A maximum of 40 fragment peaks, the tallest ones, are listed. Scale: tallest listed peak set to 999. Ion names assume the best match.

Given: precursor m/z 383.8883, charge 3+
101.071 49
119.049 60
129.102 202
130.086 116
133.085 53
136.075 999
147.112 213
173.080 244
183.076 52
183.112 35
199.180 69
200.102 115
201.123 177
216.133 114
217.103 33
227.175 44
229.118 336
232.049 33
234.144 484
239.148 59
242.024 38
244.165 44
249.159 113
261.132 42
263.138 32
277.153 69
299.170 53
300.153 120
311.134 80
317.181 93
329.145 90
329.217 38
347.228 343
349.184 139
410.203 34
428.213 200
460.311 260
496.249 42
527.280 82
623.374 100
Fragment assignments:
147.112	y1+ +K
234.144	y2+ +S
347.228	y3+ +L
460.311	y4+ +I
623.374	y5+ +Y
229.118	b2+ +VE
300.153	b3+ +A
428.213	b4+ +Q
527.280	b5+ +V
129.102	y1-H2O+
130.086	y1-NH3+
216.133	y2-H2O+
329.217	y3-H2O+
410.203	b4-H2O+
201.123	a2+
199.180	internal-IL-CO
200.102	internal-AQ
227.175	internal-IL
249.159	internal-YI-CO
263.138	internal-VY
277.153	internal-YI
299.170	internal-AQV
311.134	internal-EAQ-H2O
329.145	internal-EAQ
101.071	imm. Q
136.075	imm. Y
Candidate peptides:
1. VEAQVYILSK (99%)
PTMs: none | Chemical formula: C53H88N12O16 | Mass error: -0.9 ppm | Bond coverage: 8 of 9

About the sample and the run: In terms of species, the sample is from Homo sapiens. Sample conditions: material: colorectal tissue, microdissected cells (FFPE); clinical group: normal mucosa. Cleaved with trypsin. For these spectra the fragmentation method was HCD.